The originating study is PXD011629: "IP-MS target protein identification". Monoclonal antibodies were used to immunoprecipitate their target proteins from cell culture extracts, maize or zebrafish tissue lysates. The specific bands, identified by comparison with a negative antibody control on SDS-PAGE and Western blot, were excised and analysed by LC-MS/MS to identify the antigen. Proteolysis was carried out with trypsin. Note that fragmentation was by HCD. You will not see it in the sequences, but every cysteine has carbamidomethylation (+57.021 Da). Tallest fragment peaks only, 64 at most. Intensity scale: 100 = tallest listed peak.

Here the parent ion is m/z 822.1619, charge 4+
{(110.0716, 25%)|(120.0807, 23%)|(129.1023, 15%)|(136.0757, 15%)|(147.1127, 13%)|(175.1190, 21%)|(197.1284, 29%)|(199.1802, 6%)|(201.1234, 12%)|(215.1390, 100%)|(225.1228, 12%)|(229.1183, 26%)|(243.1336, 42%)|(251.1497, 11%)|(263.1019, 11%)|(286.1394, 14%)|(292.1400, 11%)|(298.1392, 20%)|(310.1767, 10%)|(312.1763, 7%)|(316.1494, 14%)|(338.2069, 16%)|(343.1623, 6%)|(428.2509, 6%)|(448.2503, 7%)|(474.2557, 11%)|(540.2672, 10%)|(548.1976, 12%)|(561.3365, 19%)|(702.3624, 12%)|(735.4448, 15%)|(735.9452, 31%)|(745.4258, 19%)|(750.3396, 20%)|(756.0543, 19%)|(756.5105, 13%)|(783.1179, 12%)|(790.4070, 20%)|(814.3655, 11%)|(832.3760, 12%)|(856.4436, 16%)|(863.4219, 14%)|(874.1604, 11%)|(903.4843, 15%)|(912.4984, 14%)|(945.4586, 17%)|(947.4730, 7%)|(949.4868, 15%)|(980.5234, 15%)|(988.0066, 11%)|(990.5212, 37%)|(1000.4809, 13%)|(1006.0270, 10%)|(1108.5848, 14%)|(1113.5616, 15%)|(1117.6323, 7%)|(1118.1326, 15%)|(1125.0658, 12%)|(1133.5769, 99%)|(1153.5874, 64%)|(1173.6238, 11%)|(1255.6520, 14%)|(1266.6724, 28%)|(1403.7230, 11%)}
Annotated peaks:
| m/z | ion |
|---|---|
| 215.1390 | a2 |
| 1133.5769 | y20^2+ |
| 1153.5874 | y10 |
| 243.1336 | b2 |
| 990.5212 | y9 |
| 197.1284 | internal-VP |
| 1266.6724 | y11 |
| 229.1183 | internal-LD |
| 110.0716 | Imm-H |
| 120.0807 | Imm-F |
| 175.1190 | y1 |
| 298.1392 | internal-LDS-H2O |
| 790.4070 | y7 |
| 561.3365 | y5 |
| 756.0543 | y20^3+ |
| 338.2069 | b3-H2O |
| 136.0757 | Imm-Y |
| 903.4843 | y8 |
| 316.1494 | internal-LDS |
| 225.1228 | b2-H2O |
| 702.3624 | y12^2+ |
| 1125.0658 | y20-NH3^2+ |
| 201.1234 | internal-TV |
| 263.1019 | internal-FD |
| 988.0066 | y17^2+ |
| 1403.7230 | y12 |
| 292.1400 | internal-PGH |
| 251.1497 | internal-HL |
| 540.2672 | b5-H2O |
| 448.2503 | y4 |
| 343.1623 | internal-LND |
Match: ELLDSFDTVPGHLTEDLHLYSLNDLTATR
P(correct): 0.90
Precursor mass error: -0.5 ppm | Bonds covered: 12 of 28 | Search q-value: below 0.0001 | Species: Homo sapiens